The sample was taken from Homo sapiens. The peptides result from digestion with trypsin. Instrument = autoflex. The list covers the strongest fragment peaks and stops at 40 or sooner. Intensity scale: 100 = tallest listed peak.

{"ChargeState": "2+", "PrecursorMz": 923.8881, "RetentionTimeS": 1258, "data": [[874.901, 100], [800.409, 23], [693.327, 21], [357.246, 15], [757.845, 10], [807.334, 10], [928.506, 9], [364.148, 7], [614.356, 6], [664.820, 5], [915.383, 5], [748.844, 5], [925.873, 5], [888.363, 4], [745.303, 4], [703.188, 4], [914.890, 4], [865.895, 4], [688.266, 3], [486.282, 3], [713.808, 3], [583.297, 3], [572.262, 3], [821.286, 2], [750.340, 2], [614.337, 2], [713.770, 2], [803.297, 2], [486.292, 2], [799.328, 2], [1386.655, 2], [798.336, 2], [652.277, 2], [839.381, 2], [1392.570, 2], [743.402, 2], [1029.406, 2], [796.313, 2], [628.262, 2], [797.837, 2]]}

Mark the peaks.
357.25: y3 +PLK
486.29: y4 +E
614.36: y6 +GA
743.40: y7 +E
800.41: y8 +G
928.51: y9 +K
713.81: y13++
888.36: y16++ +YEG
364.15: b3 +AYE
703.19: b6 +GS[Phospho]D
664.82: y13-H3PO4++
693.33: y14-H3PO4++
757.85: y15-H3PO4++
797.84: y15-H2O++
798.34: y15-NH3++
839.38: y16-H3PO4++
821.29: b8-H3PO4
1392.57: b14-H3PO4
745.30: b15-H3PO4++
874.90: precursor-H3PO4++
914.89: precursor-H2O++
915.38: precursor-NH3++

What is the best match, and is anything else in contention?
AYEGS[Phospho]DSEKGEGAEPLK
Probability: 90%
Also possible: AYEGSDS[Phospho]EKGEGAEPLK, probability 5%
These differ only in where the modification sits.

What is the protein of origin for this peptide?
Endonuclease III-like protein 1 (NTHL1, P78549), residues 59 to 75.

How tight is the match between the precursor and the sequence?
By calculation the m/z is 923.8908, which means an error of -2.9 ppm.

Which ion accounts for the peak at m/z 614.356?
Assignment for m/z 614.356: y6, i.e. the last 6 residues (GAEPLK), charge 1+.

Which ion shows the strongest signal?
At m/z 874.901 the ion is precursor-H3PO4++, which denotes the whole peptide after loss of phosphoric acid.